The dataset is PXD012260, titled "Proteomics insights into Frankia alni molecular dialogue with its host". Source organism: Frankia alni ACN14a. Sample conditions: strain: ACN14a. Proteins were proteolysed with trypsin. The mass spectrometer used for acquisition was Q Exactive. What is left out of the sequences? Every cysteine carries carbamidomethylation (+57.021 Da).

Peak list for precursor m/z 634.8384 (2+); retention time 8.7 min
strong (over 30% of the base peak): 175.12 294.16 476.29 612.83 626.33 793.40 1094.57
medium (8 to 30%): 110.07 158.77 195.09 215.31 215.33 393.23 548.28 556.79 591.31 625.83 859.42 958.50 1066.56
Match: VGHVERDTTVR
Conf.: 99%
Modified residues: none
Calculated mass: 1267.6633 Da
Precursor error: -0.8 ppm
Bond coverage: 6 of 10
Measured neutral mass: 1267.662 Da
Stretches of unproven order: V1-G2, E5-R6, T8-V10
Matched peaks:
  110.07 H immonium
  175.12 y1
  195.09 GH internal
  294.16 b3
  393.23 b4
  476.29 y4
  548.28 y9-NH3^2
  556.79 y9^2
  591.31 y5
  625.83 prec-H2O^2
  626.33 prec-NH3^2
  793.40 b7
  859.42 y7-NH3
  958.50 y8-NH3
  1066.56 a10
  1094.57 b10